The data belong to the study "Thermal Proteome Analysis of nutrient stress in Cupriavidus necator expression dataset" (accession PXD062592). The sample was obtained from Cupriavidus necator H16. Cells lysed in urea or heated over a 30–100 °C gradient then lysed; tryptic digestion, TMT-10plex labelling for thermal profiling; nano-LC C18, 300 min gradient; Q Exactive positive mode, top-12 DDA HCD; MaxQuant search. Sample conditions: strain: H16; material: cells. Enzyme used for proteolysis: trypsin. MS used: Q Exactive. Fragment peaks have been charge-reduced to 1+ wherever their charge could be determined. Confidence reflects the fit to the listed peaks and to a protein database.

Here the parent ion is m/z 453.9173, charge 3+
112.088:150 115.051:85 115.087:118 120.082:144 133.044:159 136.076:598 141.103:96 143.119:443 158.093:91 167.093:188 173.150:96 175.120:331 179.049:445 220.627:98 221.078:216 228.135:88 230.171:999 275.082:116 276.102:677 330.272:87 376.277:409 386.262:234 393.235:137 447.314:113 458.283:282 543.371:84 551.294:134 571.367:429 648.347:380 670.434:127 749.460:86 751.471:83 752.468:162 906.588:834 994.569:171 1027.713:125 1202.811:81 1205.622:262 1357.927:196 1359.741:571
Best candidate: [+229.1629]-YYRPGGVYR, probability 80% / something else, probability 20%
Ion assignments: 112.088 [R-NH3 immonium], 136.076 [Y immonium], 158.093 [y1-NH3], 175.120 [y1], 230.171 [intact tag], 393.235 [b1], 551.294 [y5], 648.347 [y6], 1359.741 [precursor]